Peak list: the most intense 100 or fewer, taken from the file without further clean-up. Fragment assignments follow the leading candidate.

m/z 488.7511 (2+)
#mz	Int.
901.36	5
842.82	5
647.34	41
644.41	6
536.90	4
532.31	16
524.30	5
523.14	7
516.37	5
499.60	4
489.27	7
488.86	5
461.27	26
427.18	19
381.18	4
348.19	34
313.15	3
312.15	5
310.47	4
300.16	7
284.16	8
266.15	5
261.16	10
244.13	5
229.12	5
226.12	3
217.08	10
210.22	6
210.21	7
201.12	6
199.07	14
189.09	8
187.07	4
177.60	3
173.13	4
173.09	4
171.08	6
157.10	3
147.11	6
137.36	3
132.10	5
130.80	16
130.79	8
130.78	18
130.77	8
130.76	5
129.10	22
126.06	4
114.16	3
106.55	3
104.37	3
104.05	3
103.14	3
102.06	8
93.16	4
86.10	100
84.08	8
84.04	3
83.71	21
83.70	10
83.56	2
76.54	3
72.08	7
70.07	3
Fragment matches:
84.04 imm(E-H2O)
84.08 imm(K-NH3)
86.10 imm(L/I)
102.06 a1
129.10 y1-H2O
147.11 y1
173.13 internal SI-CO
187.07 internal DA
189.09 a2
199.07 b2-H2O
201.12 internal SI
217.08 b2
229.12 internal ID
244.13 y2-NH3
261.16 y2
300.16 internal IDA
312.15 b3-H2O
348.19 y3
427.18 b4-H2O
461.27 y4
532.31 y5
647.34 y6
Peptide candidates: {"ESIDALSNK": 0.99}
Error: +0.4 ppm | Explained intensity: 60% | Backbone bonds with an ion: 7 of 8 | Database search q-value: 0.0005 | Source protein: DNA polymerase kappa (POLK, Q9UBT6) | Organism: Homo sapiens | Order taken from the database: E1-S2

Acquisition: Species of origin: Homo sapiens. About 98 million thawed leukemic blasts were snap-frozen. MHC class I peptides were immunopurified and analysed by label-free LC-MS/MS on a Q Exactive HF, mostly in two technical replicates per sample. Sample details: material: leukemic blasts; clinical group: acute myeloid leukemia; extract: MHC class I peptides. Protease: none. Mass spectrometer: Q Exactive HF.